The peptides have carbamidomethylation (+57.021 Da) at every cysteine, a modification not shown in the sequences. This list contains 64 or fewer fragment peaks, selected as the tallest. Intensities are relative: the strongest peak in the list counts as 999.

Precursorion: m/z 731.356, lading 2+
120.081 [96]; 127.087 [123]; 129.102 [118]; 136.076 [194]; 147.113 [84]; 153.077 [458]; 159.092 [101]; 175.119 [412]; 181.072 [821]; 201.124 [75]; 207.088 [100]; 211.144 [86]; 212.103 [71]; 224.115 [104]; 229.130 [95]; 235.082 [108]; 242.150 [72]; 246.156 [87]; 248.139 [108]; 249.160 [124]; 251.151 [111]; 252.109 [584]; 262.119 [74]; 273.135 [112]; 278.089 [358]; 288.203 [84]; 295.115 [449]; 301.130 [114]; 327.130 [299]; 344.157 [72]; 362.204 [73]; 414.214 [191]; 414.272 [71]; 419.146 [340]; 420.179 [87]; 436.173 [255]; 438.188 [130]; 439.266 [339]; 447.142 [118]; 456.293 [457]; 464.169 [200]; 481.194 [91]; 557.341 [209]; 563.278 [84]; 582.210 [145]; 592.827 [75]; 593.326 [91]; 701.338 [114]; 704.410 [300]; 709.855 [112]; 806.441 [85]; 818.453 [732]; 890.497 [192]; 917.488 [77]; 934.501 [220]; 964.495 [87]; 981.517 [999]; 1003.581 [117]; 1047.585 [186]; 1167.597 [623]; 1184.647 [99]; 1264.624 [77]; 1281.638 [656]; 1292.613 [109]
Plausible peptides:
1. [Carbamyl]-HNWYNFTPLAR: 0.99
Mods: carbamylation on the N-terminus
Elemental formula: C68H92N20O17
Monoisotopic mass: 1460.6949 Da
Explained intensity: 61%
Cleavages seen: 9 of 10
From protein: General transcription factor IIF subunit 1 (GTF2F1, P35269)
Residues: 141-151
Neutral mass: 1460.697 Da
Residues the ladder does not order: P8-L9
Assigned peaks:
120.081 [96] = imm. F; 127.087 [123] = unknown; 129.102 [118] = unknown; 136.076 [194] = imm. Y; 147.113 [84] = unknown; 153.077 [458] = a1; 159.092 [101] = imm. W; 175.119 [412] = y1; 181.072 [821] = b1; 201.124 [75] = unknown; 207.088 [100] = unknown; 211.144 [86] = internal PL; 212.103 [71] = unknown; 224.115 [104] = unknown; 229.130 [95] = y2-NH3; 235.082 [108] = unknown; 242.150 [72] = unknown; 246.156 [87] = y2; 248.139 [108] = unknown; 249.160 [124] = unknown; 251.151 [111] = unknown; 252.109 [584] = unknown; 262.119 [74] = internal NF; 273.135 [112] = internal NW-CO; 278.089 [358] = b2-NH3; 288.203 [84] = unknown; 295.115 [449] = b2; 301.130 [114] = internal NW; 327.130 [299] = unknown; 344.157 [72] = unknown; 362.204 [73] = unknown; 414.214 [191] = unknown; 414.272 [71] = unknown; 419.146 [340] = unknown; 420.179 [87] = unknown; 436.173 [255] = unknown; 438.188 [130] = unknown; 439.266 [339] = y4-NH3; 447.142 [118] = unknown; 456.293 [457] = y4; 464.169 [200] = b3-NH3; 481.194 [91] = b3; 557.341 [209] = y5; 563.278 [84] = unknown; 582.210 [145] = unknown; 592.827 [75] = unknown; 593.326 [91] = unknown; 701.338 [114] = unknown; 704.410 [300] = y6; 709.855 [112] = unknown; 806.441 [85] = unknown; 818.453 [732] = y7; 890.497 [192] = unknown; 917.488 [77] = unknown; 934.501 [220] = unknown; 964.495 [87] = y8-NH3; 981.517 [999] = y8; 1003.581 [117] = unknown; 1047.585 [186] = unknown; 1167.597 [623] = y9; 1184.647 [99] = unknown; 1264.624 [77] = unknown; 1281.638 [656] = y10; 1292.613 [109] = unknown

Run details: Species of origin: Homo sapiens. Recorded for this sample: clinical group: histologically normal; time: adult; material: monocytes; extract: basic reversed-phase peptide fractionation; method: basic reversed-phase fractionation, LTQ Orbitrap Elite; fraction: 02. MS2 fragmentation method: HCD.